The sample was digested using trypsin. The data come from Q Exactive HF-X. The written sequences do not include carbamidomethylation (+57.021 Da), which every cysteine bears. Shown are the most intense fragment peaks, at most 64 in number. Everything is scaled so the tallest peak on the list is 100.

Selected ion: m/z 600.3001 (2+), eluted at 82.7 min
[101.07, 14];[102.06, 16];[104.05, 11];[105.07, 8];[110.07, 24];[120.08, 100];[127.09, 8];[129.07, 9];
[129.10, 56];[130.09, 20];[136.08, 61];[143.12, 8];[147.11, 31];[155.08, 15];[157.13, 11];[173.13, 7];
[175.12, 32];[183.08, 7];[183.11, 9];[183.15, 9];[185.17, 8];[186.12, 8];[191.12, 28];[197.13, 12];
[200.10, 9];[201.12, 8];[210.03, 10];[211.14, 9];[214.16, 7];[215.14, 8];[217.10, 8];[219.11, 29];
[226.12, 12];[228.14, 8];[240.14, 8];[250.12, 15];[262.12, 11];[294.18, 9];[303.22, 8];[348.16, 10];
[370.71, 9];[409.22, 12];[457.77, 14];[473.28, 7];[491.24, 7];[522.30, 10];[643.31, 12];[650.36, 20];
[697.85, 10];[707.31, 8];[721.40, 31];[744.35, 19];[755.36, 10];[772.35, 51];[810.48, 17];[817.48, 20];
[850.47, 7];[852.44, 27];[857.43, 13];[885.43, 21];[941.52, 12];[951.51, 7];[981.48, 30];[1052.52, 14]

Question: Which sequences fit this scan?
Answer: FAEMAQIYAR
Confidence: confident
Alternative assignments: none in contention

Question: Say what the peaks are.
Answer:
175.12,y1 +R
409.22,y3 +YA
522.30,y4 +I
650.36,y5 +Q
721.40,y6 +A
852.44,y7 +M
981.48,y8 +E
1052.52,y9 +A
219.11,b2 +FA
348.16,b3 +E
191.12,a2
101.07,immonium Q
102.06,immonium E
104.05,immonium M
120.08,immonium F
136.08,immonium Y
Likely interfering peptide: LEDREELPGAINTLTK, charge 3, m/z 600.32; its peaks: y1 147.11, b5 643.31, b6 772.35, y8 817.48, b7 885.43